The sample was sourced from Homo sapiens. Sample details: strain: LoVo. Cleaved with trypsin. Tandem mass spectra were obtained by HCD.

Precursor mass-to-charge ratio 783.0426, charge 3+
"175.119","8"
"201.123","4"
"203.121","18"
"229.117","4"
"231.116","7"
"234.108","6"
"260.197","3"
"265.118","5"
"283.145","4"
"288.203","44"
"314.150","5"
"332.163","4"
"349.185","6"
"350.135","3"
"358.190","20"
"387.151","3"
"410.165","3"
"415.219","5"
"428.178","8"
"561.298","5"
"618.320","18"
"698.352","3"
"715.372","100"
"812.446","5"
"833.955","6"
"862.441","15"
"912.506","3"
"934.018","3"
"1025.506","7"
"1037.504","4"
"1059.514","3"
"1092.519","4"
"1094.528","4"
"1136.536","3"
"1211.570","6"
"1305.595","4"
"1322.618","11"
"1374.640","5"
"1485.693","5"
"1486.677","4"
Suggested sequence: (+43.01)-VMTVSFHKYGEYFPGTGDLR (very strong, 98%)
Chemical formula: C107H155N27O31S; Intensity explained: 75%; Bonds covered: 10 of 19; Measured neutral mass: 2346.106 Da; Residues the ladder does not order: V1-M2, T3-K8, G10-E11, T16-D18
Fragment ions:
"175.119","8" y1+
"201.123","4" int TV
"203.121","18" unknown
"229.117","4" int DL
"231.116","7" unknown
"234.108","6" unknown
"260.197","3" unknown
"265.118","5" unknown
"283.145","4" unknown
"288.203","44" y2+
"314.150","5" unknown
"332.163","4" int MTV
"349.185","6" y7-H2O++
"350.135","3" int YGE
"358.190","20" y7++
"387.151","3" unknown
"410.165","3" unknown
"415.219","5" unknown
"428.178","8" int PGTGD
"561.298","5" y5+
"618.320","18" y6+
"698.352","3" y7-NH3+
"715.372","100" y7+
"812.446","5" unknown
"833.955","6" unknown
"862.441","15" y8+
"912.506","3" unknown
"934.018","3" unknown
"1025.506","7" y9+
"1037.504","4" y18++
"1059.514","3" unknown
"1092.519","4" unknown
"1094.528","4" unknown
"1136.536","3" unknown
"1211.570","6" y11+
"1305.595","4" b11-NH3+
"1322.618","11" b11+
"1374.640","5" y12+
"1485.693","5" b12+
"1486.677","4" unknown